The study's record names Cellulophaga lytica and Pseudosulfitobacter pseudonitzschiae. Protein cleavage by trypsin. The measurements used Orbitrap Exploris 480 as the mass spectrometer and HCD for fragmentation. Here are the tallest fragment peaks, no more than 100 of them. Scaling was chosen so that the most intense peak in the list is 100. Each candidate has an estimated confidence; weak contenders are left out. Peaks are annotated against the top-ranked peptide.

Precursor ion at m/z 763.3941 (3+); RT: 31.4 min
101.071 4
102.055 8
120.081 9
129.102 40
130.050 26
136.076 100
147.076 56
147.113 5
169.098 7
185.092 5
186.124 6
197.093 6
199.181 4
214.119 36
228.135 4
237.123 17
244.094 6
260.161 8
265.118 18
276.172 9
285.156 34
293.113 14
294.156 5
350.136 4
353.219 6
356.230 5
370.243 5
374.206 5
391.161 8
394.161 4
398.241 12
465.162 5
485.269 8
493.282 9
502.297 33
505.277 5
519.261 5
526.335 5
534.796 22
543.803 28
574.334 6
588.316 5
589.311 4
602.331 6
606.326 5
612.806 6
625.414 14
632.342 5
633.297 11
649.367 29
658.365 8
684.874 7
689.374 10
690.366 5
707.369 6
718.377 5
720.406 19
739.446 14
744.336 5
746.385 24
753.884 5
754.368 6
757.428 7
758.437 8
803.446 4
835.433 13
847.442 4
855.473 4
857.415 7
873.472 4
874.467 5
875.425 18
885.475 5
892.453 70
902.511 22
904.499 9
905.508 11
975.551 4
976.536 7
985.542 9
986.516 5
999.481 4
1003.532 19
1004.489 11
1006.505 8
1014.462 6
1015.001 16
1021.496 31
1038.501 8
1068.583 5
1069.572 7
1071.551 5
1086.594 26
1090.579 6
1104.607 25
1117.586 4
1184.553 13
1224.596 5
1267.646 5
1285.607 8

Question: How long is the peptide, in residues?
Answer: The peptide is 20 residues long.

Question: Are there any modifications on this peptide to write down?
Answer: The answer is no.

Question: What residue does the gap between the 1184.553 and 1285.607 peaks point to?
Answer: Taking the difference yields 101.054, in agreement with threonine (T), residue mass 101.048.

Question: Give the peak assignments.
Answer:
mz,ion
101.07,imm. Q
102.06,imm. E
120.08,imm. F
130.05,y1-NH3
136.08,imm. Y
147.08,y1
186.12,a2
197.09,b2-NH3
214.12,b2
228.14,internal-NL
237.12,internal-YT-CO
244.09,internal-GDA
260.16,y2
265.12,internal-YT
276.17,internal-FK
285.16,b3
293.11,internal-YE
350.14,internal-YEG
356.23,internal-KNL
370.24,a4
374.21,y3
391.16,internal-GDAF
394.16,internal-TYE
398.24,b4
465.16,internal-YEGD
485.27,y4-NH3
493.28,b9-H2O^2
502.30,y4
505.28,internal-KVNY
526.34,b5
543.80,b10-H2O^2
632.34,y5-NH3
649.37,y5
720.41,y6
739.45,b7
835.43,y7
875.43,y8-NH3
885.48,b8-NH3
892.45,y8
902.51,b8
985.54,b9-H2O
1015.00,b18^2
1021.50,y9
1071.55,b19^2
1086.59,b10-H2O
1104.61,b10
1184.55,y10
1285.61,y11

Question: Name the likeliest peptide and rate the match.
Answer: VNALKVNYTTYEGDAFKNLQ [99%]

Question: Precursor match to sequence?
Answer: Since the calculated m/z is 763.3901, the error works out to +5.2 ppm.